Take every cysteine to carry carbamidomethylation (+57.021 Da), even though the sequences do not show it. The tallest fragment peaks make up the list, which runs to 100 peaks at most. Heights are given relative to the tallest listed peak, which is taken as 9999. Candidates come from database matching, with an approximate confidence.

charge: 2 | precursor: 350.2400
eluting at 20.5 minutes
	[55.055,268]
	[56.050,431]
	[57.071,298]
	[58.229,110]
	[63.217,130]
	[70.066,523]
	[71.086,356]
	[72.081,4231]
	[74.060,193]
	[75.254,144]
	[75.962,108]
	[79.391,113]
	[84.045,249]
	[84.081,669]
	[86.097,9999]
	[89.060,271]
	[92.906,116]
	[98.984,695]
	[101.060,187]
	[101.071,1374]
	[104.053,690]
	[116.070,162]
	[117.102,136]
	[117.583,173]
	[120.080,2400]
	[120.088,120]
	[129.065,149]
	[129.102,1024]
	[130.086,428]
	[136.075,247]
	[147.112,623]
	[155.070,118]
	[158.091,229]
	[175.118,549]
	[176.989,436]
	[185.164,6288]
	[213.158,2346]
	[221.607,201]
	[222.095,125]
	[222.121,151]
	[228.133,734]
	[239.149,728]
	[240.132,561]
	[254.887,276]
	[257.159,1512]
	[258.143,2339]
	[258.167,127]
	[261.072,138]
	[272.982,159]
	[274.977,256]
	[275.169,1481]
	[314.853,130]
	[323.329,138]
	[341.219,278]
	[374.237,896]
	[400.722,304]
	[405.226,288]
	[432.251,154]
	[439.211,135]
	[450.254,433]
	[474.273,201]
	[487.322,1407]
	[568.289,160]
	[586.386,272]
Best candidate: LVAVLGK - 75% / another sequence or form - 25%
Assigned peaks: Imm-L/I 86.097, a(2) 185.164, Imm-V 72.081, b(2) 213.158, y(5) 487.322, y(1)-H2O 129.102, Imm-K-NH3 84.081, y(1) 147.112, y(1)-NH3 130.086, internal-AVLG 341.219, y(6) 586.386

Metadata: The material is from Nitrospira moscoviensis. Enzyme: trypsin. Note that the instrument was Q Exactive.